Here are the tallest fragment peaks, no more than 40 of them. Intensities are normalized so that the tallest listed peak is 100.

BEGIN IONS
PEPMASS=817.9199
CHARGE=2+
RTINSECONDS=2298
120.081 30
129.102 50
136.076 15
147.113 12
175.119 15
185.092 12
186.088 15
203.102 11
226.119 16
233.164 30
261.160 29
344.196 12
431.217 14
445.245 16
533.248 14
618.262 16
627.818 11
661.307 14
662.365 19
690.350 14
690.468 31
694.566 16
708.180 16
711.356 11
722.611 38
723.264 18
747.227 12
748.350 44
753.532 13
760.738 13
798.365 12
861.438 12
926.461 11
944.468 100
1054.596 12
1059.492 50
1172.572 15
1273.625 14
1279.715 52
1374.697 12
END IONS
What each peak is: {"147.11": "y1", "533.25": "y5", "661.31": "y6", "748.35": "y7", "944.47": "y9", "1059.49": "y10", "1172.57": "y11", "1273.63": "y12", "1374.70": "y13", "261.16": "b2", "129.10": "y1-H2O", "926.46": "y9-H2O", "344.20": "b3-H2O", "445.25": "b4-H2O", "233.16": "a2", "185.09": "int(TT-H2O)", "203.10": "int(TT)", "431.22": "int(TTLD)", "120.08": "imm F"}
Peptide: IFTTLDPVSQDAAEK (0.99)
Modifications: none
Calculated mass: 1633.8199 Da
Mass error: +3.3 ppm
Intensity explained: 56%
Cleavages seen: 9 of 14
Order not fixed by the main ion series: I1-F2, P7-V8, D11-E14

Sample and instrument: The digest was prepared with trypsin. The mass spectrometer used was Q Exactive HF, with HCD as the fragmentation method.